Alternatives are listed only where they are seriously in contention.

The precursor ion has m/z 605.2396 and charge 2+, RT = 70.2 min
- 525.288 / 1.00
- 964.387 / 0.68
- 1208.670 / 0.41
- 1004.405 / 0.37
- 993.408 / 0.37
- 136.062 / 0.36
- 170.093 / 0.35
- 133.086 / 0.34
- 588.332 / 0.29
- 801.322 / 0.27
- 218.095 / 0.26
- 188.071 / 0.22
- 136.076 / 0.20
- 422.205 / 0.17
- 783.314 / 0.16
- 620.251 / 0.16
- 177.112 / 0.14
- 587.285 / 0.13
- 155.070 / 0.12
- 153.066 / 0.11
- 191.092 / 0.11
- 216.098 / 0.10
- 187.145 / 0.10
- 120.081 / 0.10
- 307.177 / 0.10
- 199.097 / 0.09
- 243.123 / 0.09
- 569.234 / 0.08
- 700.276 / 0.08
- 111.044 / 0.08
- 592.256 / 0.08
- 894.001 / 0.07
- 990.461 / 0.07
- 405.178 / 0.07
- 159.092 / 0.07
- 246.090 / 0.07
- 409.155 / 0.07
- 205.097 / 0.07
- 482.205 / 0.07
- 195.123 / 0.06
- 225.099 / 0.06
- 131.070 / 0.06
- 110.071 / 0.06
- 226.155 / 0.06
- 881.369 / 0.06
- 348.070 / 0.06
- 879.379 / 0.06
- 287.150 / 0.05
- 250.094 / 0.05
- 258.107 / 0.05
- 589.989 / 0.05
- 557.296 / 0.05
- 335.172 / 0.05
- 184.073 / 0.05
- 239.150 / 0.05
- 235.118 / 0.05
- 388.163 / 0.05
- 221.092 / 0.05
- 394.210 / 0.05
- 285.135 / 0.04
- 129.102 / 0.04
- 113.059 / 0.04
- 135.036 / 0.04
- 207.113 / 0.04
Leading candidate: NMYTMSHYY
Confidence in the match: very high
PTMs: none
Chemical formula: C54H72N12O16S2
Precursor mass error: +1.3 ppm
Matched intensity: 23%
Bond coverage: 5 of 8
Protein match: Integrin beta-1 (ITGB1, P05556)
Residues: 306-314
Taxon: Homo sapiens
Measured neutral mass: 1208.465 Da
Peak identities:
- 525.288 / 1.00 = unknown
- 964.387 / 0.68 = y7
- 1208.670 / 0.41 = unknown
- 1004.405 / 0.37 = unknown
- 993.408 / 0.37 = unknown
- 136.062 / 0.36 = unknown
- 170.093 / 0.35 = unknown
- 133.086 / 0.34 = unknown
- 588.332 / 0.29 = unknown
- 801.322 / 0.27 = y6
- 218.095 / 0.26 = a2
- 188.071 / 0.22 = unknown
- 136.076 / 0.20 = immonium Y
- 422.205 / 0.17 = unknown
- 783.314 / 0.16 = y6-H2O
- 620.251 / 0.16 = unknown
- 177.112 / 0.14 = unknown
- 587.285 / 0.13 = unknown
- 155.070 / 0.12 = unknown
- 153.066 / 0.11 = unknown
- 191.092 / 0.11 = unknown
- 216.098 / 0.10 = unknown
- 187.145 / 0.10 = unknown
- 120.081 / 0.10 = unknown
- 307.177 / 0.10 = unknown
- 199.097 / 0.09 = unknown
- 243.123 / 0.09 = unknown
- 569.234 / 0.08 = y4
- 700.276 / 0.08 = y5
- 111.044 / 0.08 = unknown
- 592.256 / 0.08 = unknown
- 894.001 / 0.07 = unknown
- 990.461 / 0.07 = unknown
- 405.178 / 0.07 = unknown
- 159.092 / 0.07 = unknown
- 246.090 / 0.07 = b2
- 409.155 / 0.07 = b3
- 205.097 / 0.07 = unknown
- 482.205 / 0.07 = y3
- 195.123 / 0.06 = unknown
- 225.099 / 0.06 = unknown
- 131.070 / 0.06 = unknown
- 110.071 / 0.06 = immonium H
- 226.155 / 0.06 = unknown
- 881.369 / 0.06 = unknown
- 348.070 / 0.06 = unknown
- 879.379 / 0.06 = unknown
- 287.150 / 0.05 = unknown
- 250.094 / 0.05 = unknown
- 258.107 / 0.05 = unknown
- 589.989 / 0.05 = unknown
- 557.296 / 0.05 = unknown
- 335.172 / 0.05 = unknown
- 184.073 / 0.05 = unknown
- 239.150 / 0.05 = unknown
- 235.118 / 0.05 = unknown
- 388.163 / 0.05 = int(SHY)
- 221.092 / 0.05 = unknown
- 394.210 / 0.05 = unknown
- 285.135 / 0.04 = unknown
- 129.102 / 0.04 = unknown
- 113.059 / 0.04 = unknown
- 135.036 / 0.04 = unknown
- 207.113 / 0.04 = unknown

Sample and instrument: Taxon: Homo sapiens. Conditions of this sample: material: primary tumor tissue (colon); clinical group: gastrointestinal stromal tumor; extract: HLA class I peptides (W6/32 immunoprecipitation). Proteolytic digestion was not part of the sample preparation. Instrument for these spectra: Orbitrap Ascend.